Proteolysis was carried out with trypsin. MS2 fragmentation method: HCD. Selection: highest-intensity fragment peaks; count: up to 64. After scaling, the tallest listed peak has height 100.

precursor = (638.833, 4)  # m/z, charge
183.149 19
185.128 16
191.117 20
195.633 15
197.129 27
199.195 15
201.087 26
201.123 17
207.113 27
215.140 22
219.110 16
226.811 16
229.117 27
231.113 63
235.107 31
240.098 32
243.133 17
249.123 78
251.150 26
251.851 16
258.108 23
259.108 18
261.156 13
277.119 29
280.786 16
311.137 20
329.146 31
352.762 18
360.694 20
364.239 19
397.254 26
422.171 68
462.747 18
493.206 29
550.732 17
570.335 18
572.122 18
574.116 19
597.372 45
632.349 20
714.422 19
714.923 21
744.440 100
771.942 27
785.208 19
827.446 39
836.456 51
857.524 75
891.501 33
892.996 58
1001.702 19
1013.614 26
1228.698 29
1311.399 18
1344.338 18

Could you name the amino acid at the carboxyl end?
It is lysine (K).

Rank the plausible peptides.
EFYAEQIEDAKSQGVLFSLHLK
Estimated probability: 0.99

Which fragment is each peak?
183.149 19 ?
185.128 16 ?
191.117 20 ?
195.633 15 ?
197.129 27 ?
199.195 15 ?
201.087 26 int(AE)
201.123 17 int(SL)
207.113 27 int(YA-28)
215.140 22 int(IE-28)
219.110 16 ?
226.811 16 ?
229.117 27 ?
231.113 63 ?
235.107 31 int(YA)
240.098 32 int(EQ-18)
243.133 17 int(IE)
249.123 78 a2
251.150 26 int(LH)
251.851 16 ?
258.108 23 int(EQ)
259.108 18 b2-18
261.156 13 ?
277.119 29 b2
280.786 16 ?
311.137 20 int(FY)
329.146 31 int(AEQ)
352.762 18 ?
360.694 20 ?
364.239 19 ?
397.254 26 y3
422.171 68 b3-18
462.747 18 ?
493.206 29 b4-18
550.732 17 ?
570.335 18 ?
572.122 18 ?
574.116 19 ?
597.372 45 y5
632.349 20 ?
714.422 19 y13^2+
714.923 21 y13^2+ 13C
744.440 100 y6
771.942 27 y14^2+
785.208 19 ?
827.446 39 y15-18^2+
836.456 51 y15^2+
857.524 75 y7
891.501 33 ?
892.996 58 y16^2+
1001.702 19 ?
1013.614 26 y9
1228.698 29 y11
1311.399 18 ?
1344.338 18 ?

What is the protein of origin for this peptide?
Isocitrate dehydrogenase [NADP] (icd, Q8KFH5), residues 235 to 256.